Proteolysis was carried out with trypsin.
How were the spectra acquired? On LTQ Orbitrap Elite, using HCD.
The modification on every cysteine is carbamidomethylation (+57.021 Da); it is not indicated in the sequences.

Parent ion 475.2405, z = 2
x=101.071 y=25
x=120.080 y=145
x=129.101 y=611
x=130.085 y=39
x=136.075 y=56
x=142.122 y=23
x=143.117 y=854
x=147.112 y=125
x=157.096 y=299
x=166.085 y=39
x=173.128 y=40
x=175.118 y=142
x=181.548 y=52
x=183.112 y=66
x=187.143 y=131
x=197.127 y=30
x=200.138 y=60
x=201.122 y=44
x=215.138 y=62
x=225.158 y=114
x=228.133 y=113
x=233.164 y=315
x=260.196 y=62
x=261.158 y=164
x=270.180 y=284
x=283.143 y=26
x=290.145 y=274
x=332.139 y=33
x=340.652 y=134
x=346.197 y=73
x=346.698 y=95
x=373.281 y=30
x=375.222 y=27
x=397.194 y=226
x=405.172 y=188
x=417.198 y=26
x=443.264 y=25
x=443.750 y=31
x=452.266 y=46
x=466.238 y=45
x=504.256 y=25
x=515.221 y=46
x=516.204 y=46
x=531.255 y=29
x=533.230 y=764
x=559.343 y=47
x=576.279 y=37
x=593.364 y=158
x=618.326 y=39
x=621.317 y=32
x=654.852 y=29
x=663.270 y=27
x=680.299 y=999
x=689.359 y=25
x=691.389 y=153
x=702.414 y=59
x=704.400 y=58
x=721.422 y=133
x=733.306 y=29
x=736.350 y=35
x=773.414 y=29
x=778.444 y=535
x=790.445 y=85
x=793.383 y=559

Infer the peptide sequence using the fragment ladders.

The precursor has m/z 475.2405 and charge 2+, which gives a neutral mass of 948.466 Da.

y ions read from the C-terminal end; the starting point is water plus a proton (19.018):
y1 175.118: +156.100 = R
y2 290.145: +115.027 = D
y3 405.172: +115.027 = D
y4 533.230: +128.058 = Q
y5 680.299: +147.069 = F
y6 793.383: +113.084 = L/I
Subtract the last y ion from the whole peptide (MH+): 156.09 = a gap (could be R, or G + V, in either order)

Start at 1.007 (a proton) and follow the b series from the N-terminus:
b 157.096: +156.089 = a gap (could be R, or G + V, in either order)
b 270.180: +113.084 = L/I

Reading, N- to C-terminus: [156.089 Da]LFQDDR (unresolved stretches are given as masses). L = Leu or Ile.

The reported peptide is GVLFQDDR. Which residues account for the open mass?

Gap 156.089 -> GV (156.090)
Whole peptide: calculated 948.466 Da, measured 948.466.

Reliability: firm, 99%
Labelled peaks: 680.299 [y5], 533.230 [y4], 129.101 [a2], 793.383 [y6], 233.164 [internal LF-CO], 157.096 [b2], 270.180 [b3], 290.145 [y2], 397.194 [y6²⁺], 405.172 [y3], 261.158 [internal LF], 120.080 [immonium F], 175.118 [y1], 340.652 [y5²⁺], 516.204 [y4-NH3], 515.221 [y4-H2O], 466.238 [parent-H2O²⁺], 332.139 [y5-NH3²⁺], 663.270 [y5-NH3], 101.071 [immonium Q]